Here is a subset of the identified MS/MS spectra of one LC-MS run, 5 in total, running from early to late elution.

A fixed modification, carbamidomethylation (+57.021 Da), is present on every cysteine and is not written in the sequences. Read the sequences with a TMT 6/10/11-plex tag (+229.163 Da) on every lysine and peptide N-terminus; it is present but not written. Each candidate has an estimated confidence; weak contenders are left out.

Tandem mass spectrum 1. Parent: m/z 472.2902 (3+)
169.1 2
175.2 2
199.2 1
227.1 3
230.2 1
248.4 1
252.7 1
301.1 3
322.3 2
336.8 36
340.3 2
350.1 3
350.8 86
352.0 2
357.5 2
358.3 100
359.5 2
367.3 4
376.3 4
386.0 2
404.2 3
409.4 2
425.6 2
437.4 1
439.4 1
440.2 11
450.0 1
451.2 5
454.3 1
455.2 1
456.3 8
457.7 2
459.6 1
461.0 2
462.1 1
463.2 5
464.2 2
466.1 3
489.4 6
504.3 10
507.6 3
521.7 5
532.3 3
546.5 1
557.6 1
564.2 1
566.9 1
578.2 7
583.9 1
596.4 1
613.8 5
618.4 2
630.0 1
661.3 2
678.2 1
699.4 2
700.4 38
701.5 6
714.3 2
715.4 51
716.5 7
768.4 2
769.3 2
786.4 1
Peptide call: HHPVPELK
P(correct): 99%
Competing matches: none found
Precursor error: -0.7 ppm | Backbone bonds with an ion: 5 of 7 | Protein match: Acetyltransferase (PAPYR_2713, A0ABQ8URC8) | Organism: Paratrimastix pyriformis
Fragment annotation: 350.8: b4^2+; 358.3: y4^2+ or y1-H2O; 367.3: b1; 376.3: y1; 456.3: y6^2+; 489.4: y2; 504.3: b2; 700.4: b4; 701.5: b4 iso1; 715.4: y4; 716.5: y4 iso1

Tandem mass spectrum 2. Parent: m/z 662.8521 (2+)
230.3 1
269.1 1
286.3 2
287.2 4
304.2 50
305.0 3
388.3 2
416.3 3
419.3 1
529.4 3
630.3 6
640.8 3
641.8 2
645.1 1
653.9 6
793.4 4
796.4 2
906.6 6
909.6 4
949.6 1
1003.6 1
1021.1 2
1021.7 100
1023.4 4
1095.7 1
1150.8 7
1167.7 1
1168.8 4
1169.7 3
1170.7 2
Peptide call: GELTYLDER
P(correct): 99%
Competing matches: none found
Precursor error: +1.7 ppm | Backbone bonds with an ion: 7 of 8 | Protein match: 66 kDa stress protein (PAPYR_7078, A0ABQ8UDW7) | Organism: Paratrimastix pyriformis
Fragment annotation: 286.3: y2-H2O; 304.2: y2; 388.3: a2; 416.3: b2; 529.4: b3; 630.3: b4; 653.9: prec-H2O^2+; 793.4: b5; 906.6: b6; 909.6: y7; 1003.6: b7-H2O; 1021.7: b7; 1150.8: b8

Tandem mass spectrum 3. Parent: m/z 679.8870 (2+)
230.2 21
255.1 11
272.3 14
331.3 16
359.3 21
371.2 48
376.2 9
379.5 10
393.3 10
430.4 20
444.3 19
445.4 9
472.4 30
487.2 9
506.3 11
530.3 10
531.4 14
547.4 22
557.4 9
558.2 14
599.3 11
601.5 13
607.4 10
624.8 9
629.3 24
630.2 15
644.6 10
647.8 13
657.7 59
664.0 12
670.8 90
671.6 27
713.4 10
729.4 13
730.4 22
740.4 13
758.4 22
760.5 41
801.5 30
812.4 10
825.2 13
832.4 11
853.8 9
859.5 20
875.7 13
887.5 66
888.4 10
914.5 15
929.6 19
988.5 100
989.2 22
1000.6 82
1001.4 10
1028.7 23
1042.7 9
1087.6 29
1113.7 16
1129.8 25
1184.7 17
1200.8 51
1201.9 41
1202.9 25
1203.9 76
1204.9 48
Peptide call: TNLAMVEVPR
P(correct): 99%
Competing matches: none found
Precursor error: +0.3 ppm | Backbone bonds with an ion: 9 of 9 | Protein match: phosphoenolpyruvate carboxykinase (GTP) (PAPYR_1883, A0ABQ8UUK3) | Organism: Paratrimastix pyriformis
Fragment annotation: 255.1: y2-NH3; 272.3: y2; 331.3: b1; 371.2: y3; 530.3: a3; 558.2: b3; 599.3: y5; 601.5: a4; 629.3: b4; 670.8: prec-H2O^2+; 713.4: y6-NH3; 730.4: y6; 760.5: b5; 801.5: y7; 859.5: b6; 914.5: y8; 988.5: b7; 1028.7: y9; 1087.6: b8; 1184.7: b9

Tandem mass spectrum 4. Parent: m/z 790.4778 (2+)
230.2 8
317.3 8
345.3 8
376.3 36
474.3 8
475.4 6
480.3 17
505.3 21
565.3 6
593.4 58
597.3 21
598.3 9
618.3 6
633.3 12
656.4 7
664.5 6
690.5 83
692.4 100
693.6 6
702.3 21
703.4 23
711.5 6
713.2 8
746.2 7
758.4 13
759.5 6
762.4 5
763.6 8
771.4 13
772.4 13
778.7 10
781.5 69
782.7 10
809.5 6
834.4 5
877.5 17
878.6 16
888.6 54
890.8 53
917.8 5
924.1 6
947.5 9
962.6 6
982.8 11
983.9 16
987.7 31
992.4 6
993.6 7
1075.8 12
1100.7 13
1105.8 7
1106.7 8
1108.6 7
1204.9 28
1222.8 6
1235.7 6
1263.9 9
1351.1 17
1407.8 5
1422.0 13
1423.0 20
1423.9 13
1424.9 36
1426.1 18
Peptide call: SYLVVVGQEK
P(correct): 99%
Competing matches: none found
Precursor error: +1.5 ppm | Backbone bonds with an ion: 8 of 9 | Protein match: Vacuolar protein sorting-associated protein 11 homolog (PAPYR_4711, A0ABQ8UJK0) | Organism: Paratrimastix pyriformis
Fragment annotation: 317.3: b1; 376.3: y1; 480.3: b2; 505.3: y2; 565.3: a3; 593.4: b3; 633.3: y3; 664.5: a4; 690.5: y4; 692.4: b4; 693.6: b4 iso1; 763.6: a5; 771.4: y5-H2O; 772.4: y5-NH3; 781.5: prec-H2O^2+; 888.6: y6; 890.8: b6; 947.5: b7; 987.7: y7; 1075.8: b8; 1100.7: y8; 1204.9: b9; 1263.9: y9

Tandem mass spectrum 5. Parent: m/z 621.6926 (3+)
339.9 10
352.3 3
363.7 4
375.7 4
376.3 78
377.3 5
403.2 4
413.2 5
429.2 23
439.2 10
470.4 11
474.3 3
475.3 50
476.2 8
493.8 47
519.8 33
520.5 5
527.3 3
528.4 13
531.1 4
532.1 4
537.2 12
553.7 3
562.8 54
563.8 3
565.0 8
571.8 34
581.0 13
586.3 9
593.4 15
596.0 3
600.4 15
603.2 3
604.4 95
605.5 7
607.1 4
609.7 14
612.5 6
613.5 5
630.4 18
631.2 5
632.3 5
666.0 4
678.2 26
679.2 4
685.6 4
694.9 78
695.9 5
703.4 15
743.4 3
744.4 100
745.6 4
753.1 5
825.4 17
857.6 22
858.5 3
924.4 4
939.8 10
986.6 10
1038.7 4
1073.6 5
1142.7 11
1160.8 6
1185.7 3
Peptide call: WQSLIESSVEVK
P(correct): 99%
Competing matches: none found
Precursor error: +0.2 ppm | Backbone bonds with an ion: 7 of 11 | Protein match: Small ribosomal subunit protein eS1 (PAPYR_7899, A0ABQ9YMN6) | Organism: Paratrimastix pyriformis
Fragment annotation: 352.3: y4^2+; 376.3: y1; 377.3: y1 iso1; 429.2: b5^2+; 439.2: y6^2+; 475.3: y2; 476.2: y2 iso1; 493.8: b6^2+; 527.3: b2-NH3; 528.4: b7-H2O^2+; 537.2: b7^2+; 571.8: b8-H2O^2+; 581.0: b8^2+; 586.3: y3-H2O; 604.4: y3; 605.5: y3 iso1; 630.4: b9^2+; 694.9: b10^2+; 703.4: y4; 744.4: b4 or b11^2+; 857.6: b5; 858.5: b5 iso1; 986.6: b6; 1073.6: b7; 1160.8: b8

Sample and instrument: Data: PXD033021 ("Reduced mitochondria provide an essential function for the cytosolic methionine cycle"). This one is from Paratrimastix pyriformis. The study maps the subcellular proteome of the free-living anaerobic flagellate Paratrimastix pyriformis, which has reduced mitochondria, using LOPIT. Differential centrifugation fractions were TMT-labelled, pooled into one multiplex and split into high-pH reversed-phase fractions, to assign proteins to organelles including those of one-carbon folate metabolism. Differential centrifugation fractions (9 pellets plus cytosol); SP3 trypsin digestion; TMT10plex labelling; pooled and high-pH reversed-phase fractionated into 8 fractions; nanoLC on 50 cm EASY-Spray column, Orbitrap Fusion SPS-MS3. For digestion, trypsin was used. For these measurements the instrument was Orbitrap Fusion and fragmentation was done by CID. Fragment masses are of low resolution, good to about 0.5 m/z.